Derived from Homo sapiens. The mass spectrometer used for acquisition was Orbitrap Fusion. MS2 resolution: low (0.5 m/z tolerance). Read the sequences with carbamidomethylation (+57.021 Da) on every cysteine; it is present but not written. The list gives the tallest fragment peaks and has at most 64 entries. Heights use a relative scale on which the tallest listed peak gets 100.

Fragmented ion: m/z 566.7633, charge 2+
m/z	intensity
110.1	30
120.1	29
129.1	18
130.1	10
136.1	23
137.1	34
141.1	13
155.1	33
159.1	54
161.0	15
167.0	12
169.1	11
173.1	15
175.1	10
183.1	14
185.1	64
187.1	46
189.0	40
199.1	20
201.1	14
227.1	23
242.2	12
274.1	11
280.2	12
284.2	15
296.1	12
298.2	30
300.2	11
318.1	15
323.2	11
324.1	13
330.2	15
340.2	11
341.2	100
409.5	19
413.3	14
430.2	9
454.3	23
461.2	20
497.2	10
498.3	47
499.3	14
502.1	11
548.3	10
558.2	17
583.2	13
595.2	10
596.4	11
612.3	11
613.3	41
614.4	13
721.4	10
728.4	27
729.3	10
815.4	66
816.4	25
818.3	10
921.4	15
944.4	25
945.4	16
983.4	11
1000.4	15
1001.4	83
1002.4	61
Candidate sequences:
1) MGESDDSILR[Label:13C(6)15N(4)] (firm)
Modifications: a heavy SILAC label on R10
Chemical formula: C38[13C]6H75N9[15N]4O19S
Intensity explained: 44%
Organism: Homo sapiens
Observed mass: 1131.512 Da
Ion assignments: 185.1 is y1, 298.2 is y2, 498.3 is y4, 613.3 is y5, 728.4 is y6, 815.4 is y7, 944.4 is y8, 1001.4 is y9, 189.0 is b2, 318.1 is b3, 167.0 is y1-H2O, 280.2 is y2-H2O, 983.4 is y9-H2O, 300.2 is b3-H2O, 502.1 is b5-H2O, 161.0 is a2, 499.3 is y4 M+1, 614.4 is y5 M+1, 729.3 is y6 M+1, 816.4 is y7 M+1, 945.4 is y8 M+1, 1002.4 is y9 M+1